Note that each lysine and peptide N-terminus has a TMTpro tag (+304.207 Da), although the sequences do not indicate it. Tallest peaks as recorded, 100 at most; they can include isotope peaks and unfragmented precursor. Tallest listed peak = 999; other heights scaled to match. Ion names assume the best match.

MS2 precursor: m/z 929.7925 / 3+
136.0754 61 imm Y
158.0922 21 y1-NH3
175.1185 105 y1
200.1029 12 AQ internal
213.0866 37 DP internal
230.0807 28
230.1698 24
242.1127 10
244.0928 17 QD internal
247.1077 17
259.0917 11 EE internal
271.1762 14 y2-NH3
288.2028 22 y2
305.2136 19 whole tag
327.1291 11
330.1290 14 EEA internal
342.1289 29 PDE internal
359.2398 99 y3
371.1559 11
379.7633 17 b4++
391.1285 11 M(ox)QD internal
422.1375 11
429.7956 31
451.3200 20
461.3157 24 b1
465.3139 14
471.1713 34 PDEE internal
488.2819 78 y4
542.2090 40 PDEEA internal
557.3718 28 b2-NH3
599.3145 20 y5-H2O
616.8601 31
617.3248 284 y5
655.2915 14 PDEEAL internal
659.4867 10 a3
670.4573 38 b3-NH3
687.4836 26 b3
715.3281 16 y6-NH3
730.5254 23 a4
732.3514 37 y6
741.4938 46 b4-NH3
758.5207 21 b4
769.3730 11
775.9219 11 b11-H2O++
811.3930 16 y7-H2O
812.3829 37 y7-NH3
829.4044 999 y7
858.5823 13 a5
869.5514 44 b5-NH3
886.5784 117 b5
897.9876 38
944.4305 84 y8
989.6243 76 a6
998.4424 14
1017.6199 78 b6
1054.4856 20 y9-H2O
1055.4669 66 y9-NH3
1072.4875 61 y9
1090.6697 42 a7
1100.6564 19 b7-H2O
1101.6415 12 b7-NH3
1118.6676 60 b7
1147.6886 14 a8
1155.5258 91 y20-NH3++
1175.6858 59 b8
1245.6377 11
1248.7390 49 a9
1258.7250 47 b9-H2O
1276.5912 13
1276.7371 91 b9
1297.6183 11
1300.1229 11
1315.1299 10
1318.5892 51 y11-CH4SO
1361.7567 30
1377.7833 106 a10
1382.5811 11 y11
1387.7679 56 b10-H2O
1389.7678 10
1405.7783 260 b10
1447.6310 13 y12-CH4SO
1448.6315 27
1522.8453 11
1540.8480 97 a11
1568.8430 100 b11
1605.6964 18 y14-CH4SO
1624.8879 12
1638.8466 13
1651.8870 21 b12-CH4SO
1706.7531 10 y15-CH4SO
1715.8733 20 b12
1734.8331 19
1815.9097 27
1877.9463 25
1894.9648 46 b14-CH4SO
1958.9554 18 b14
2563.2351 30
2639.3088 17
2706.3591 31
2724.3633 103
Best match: RILAQMTGTEYM(ox)QDPDEEALR
Est. probability: 0.99
Precursor error: +0.6 ppm
Matched intensity: 86%
Backbone bonds with an ion: 19 of 20
Protein: LIM domain-binding protein 3 (Ldb3, Q9JKS4)
Location: 273-293
Protein's organism: Mus musculus
Peptide ends: one end was not made by the enzyme
Stretches of unproven order: none

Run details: The sample material stems from Mus musculus. The sample: strain: C57BL/6J; genotype: wild type; mixed in run: ages 6, 15, 24 and 30 months. Proteins were digested with trypsin. Instrument: Orbitrap Fusion Lumos.